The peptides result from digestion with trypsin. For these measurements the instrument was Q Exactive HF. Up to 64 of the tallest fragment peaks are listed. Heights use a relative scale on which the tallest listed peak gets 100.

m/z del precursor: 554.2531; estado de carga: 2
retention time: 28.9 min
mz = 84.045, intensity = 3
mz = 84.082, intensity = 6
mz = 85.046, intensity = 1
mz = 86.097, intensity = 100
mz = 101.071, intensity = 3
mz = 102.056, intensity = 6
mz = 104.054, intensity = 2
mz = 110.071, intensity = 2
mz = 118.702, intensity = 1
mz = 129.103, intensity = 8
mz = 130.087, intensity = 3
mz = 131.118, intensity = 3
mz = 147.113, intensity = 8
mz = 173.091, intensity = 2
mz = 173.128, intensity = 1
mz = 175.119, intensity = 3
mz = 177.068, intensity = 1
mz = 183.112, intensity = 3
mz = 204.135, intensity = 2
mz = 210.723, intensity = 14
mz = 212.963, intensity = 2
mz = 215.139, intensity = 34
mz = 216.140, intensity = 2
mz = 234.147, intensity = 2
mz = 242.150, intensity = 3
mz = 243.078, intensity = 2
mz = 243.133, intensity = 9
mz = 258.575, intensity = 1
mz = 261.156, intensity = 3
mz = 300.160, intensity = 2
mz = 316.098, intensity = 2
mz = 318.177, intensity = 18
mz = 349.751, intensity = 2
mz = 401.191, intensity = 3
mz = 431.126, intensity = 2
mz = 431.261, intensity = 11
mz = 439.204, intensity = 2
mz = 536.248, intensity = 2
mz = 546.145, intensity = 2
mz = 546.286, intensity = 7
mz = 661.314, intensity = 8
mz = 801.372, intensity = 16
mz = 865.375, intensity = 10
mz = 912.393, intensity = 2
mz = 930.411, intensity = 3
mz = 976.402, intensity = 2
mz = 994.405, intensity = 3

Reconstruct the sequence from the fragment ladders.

For precursor m/z 554.2531 and charge 2+: neutral mass 1106.492 Da.

Start at 19.018 (water plus a proton) and follow the y series from the C-terminus:
y1 147.113: +128.095 = K
y2 204.135: +57.022 = G
y3 261.156: +57.021 = G
y4 318.177: +57.021 = G
y5 431.261: +113.084 = L/I
y6 546.286: +115.025 = D
y7 661.314: +115.028 = D
y9 865.375: +204.061 = possibly G + M(+15.99)
y10 994.405: +129.030 = E
Subtract the last y ion from the whole peptide (MH+): 113.09 = L/I

Stepping through the b ions from the N-terminus, beginning from a proton (1.007):
b2 243.133: +242.126 = possibly E + L/I, or K + N
b3 300.160: +57.027 = G

b 300.160 plus y 661.314 differs from the neutral mass plus two protons by 147.03 = M(+15.99)

Record: peptide IEGM[+15.9949]DDLGGGK, matched; mass 1106.491 Da, calculated. The mass differences alone cannot distinguish L from I.

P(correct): 0.99
Assignments: 84.045 -> imm E-H2O, 84.082 -> imm K-NH3, 86.097 -> imm L/I, 102.056 -> imm E, 104.054 -> imm M, 129.103 -> y1-H2O, 130.087 -> y1-NH3, 147.113 -> y1, 204.135 -> y2, 215.139 -> a2, 216.140 -> y5^2, 243.133 -> b2, 261.156 -> y3, 300.160 -> b3, 318.177 -> y4, 431.261 -> y5, 546.286 -> y6, 661.314 -> y7, 801.372 -> y9-CH4SO, 865.375 -> y9, 930.411 -> y10-CH4SO, 976.402 -> y10-H2O, 994.405 -> y10